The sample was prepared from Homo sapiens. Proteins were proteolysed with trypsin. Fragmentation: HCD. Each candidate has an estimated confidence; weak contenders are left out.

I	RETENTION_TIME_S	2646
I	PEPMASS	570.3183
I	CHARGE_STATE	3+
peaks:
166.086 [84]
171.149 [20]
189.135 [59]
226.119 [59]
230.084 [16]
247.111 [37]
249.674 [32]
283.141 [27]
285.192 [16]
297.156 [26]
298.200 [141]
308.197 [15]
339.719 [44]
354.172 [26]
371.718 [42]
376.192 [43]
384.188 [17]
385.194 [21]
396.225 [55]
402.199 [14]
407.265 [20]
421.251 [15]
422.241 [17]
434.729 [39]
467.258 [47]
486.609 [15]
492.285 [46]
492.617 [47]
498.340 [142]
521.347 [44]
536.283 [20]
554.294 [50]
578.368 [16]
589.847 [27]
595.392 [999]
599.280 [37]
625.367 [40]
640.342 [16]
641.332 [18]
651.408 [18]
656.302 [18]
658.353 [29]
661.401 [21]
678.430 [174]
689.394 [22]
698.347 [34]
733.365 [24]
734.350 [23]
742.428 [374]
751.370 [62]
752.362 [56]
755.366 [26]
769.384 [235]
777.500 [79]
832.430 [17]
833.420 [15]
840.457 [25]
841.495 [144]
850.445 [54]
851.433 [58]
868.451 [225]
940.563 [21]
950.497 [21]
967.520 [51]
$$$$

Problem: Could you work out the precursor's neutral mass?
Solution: With 1.00728 as the proton mass, (m/z − 1.00728) × 3 = 1707.933 Da.

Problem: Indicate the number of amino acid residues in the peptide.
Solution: Its length is 16 residues.

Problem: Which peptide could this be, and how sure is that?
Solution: LGPQASSQVVM(+15.99)PPLVR(+14.02) (firm, 99%)

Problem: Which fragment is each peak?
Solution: 189.135 (y1) | 498.340 (y4) | 249.674 (y4²⁺) | 595.392 (y5) | 298.200 (y5²⁺) | 742.428 (y6) | 371.718 (y6²⁺) | 841.495 (y7) | 421.251 (y7²⁺) | 940.563 (y8) | 396.225 (b4) | 467.258 (b5) | 554.294 (b6) | 769.384 (b8) | 868.451 (b9) | 967.520 (b10) | 578.368 (y5-NH3) | 678.430 (y6-CH4SO) | 339.719 (y6-CH4SO²⁺) | 777.500 (y7-CH4SO) | 536.283 (b6-H2O) | 751.370 (b8-H2O) | 752.362 (b8-NH3) | 850.445 (b9-H2O) | 851.433 (b9-NH3) | 950.497 (b10-NH3) | 840.457 (a9) | 226.119 (PQ internal) | 247.111 (VM(+15.99) internal) | 283.141 (GPQ internal) | 297.156 (PQA internal) | 308.197 (PPL internal) | 384.188 (PQAS internal) | 402.199 (SSQV internal) | 407.265 (PPLV internal) | 599.280 (PQASSQ internal)

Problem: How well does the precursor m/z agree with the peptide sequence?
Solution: Compared with the calculated m/z (570.3187), the error amounts to -0.6 ppm.

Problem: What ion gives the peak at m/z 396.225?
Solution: The ion observed at m/z 396.225 is b4. It represents the first 4 residues (LGPQ), charge 1+.